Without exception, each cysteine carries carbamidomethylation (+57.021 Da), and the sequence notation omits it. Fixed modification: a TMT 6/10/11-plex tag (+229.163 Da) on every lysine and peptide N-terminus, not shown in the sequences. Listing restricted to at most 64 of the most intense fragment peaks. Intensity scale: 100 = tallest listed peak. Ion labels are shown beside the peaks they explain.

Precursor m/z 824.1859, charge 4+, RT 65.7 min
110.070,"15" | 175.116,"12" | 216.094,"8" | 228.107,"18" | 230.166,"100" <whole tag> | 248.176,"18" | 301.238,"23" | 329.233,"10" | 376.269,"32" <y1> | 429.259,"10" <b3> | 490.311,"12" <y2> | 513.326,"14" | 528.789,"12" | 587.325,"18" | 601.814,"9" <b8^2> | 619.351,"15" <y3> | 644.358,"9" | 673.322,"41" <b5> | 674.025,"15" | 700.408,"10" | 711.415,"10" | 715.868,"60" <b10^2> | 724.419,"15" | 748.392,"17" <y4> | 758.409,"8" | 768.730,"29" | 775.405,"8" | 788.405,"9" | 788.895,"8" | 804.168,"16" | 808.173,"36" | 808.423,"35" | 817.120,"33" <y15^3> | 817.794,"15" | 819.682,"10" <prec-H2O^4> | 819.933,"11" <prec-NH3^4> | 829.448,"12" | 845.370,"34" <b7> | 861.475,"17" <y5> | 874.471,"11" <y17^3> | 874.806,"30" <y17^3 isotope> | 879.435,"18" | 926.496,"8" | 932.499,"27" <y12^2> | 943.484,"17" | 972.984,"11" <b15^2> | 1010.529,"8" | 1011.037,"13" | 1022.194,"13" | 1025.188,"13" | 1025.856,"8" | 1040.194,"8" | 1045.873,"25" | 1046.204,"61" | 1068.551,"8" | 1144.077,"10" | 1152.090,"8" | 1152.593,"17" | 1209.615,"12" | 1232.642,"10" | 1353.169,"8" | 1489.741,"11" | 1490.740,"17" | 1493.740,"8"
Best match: GAAEDGDKLDIGNTEMKLEENK
Estimated probability: 0.99
Close rivals: none in contention
Mods: only the fixed ones; Molecular formula: C129[13C]16H241N31[15N]4O48S; Theoretical neutral mass: 3292.7632 Da; Share of listed intensity explained: 41%; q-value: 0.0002; Species: Mus musculus; Precursor neutral mass: 3292.714 Da

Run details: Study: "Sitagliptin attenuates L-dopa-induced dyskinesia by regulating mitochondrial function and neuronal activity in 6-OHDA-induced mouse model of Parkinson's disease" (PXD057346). The material is from Mus musculus. The protein sample was treated with trypsin for digestion. Acquisition details: instrument Orbitrap Exploris 240, fragmentation HCD.